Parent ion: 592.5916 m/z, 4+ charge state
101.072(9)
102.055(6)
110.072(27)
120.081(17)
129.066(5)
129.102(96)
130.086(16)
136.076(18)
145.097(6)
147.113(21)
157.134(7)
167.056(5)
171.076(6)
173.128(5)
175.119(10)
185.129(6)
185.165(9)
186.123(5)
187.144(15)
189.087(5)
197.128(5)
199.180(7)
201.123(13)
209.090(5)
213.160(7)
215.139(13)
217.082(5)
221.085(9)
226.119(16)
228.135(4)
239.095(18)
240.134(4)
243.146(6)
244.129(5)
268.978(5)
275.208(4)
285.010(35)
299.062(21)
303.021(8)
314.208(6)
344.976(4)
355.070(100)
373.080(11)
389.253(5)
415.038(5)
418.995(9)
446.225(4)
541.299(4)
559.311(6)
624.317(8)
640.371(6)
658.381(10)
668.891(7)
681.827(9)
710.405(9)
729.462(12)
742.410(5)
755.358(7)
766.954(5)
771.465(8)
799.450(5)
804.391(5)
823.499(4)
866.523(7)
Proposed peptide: TDKTLVLLM(ox)GKEGVHGGLINKK
ID confidence: confident
Chemical formula: C104H183N29O31S; Precursor mass error: +0.7 ppm; From protein: Profilin-1 (PFN1, P07737); Protein positions: 106-127; Neutral mass: 2366.337 Da; Order taken from the database: T1-D2, K3-T4, K11-V14, G16-I19
Peak identities: 102.055 is imm E, 110.072 is imm H, 129.102 is y1-H2O, 130.086 is y1-NH3, 147.113 is y1, 189.087 is a2, 217.082 is b2, 228.135 is int. GGL, 275.208 is y2, 314.208 is int. TLV, 389.253 is y3, 446.225 is b4, 541.299 is b5-H2O, 559.311 is b5, 640.371 is y12 2+, 658.381 is b6, 668.891 is y13 2+, 710.405 is y14-CH4SO 2+, 729.462 is y7, 742.410 is y14 2+, 771.465 is b7, 866.523 is y8

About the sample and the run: Sample species: Homo sapiens. The sample: material: peripheral blood mononuclear cells; treatment: inflammatory stimulation plus dexamethasone; extract: cytoplasmic proteins. The proteins were cleaved with trypsin. Fragmentation technique: HCD.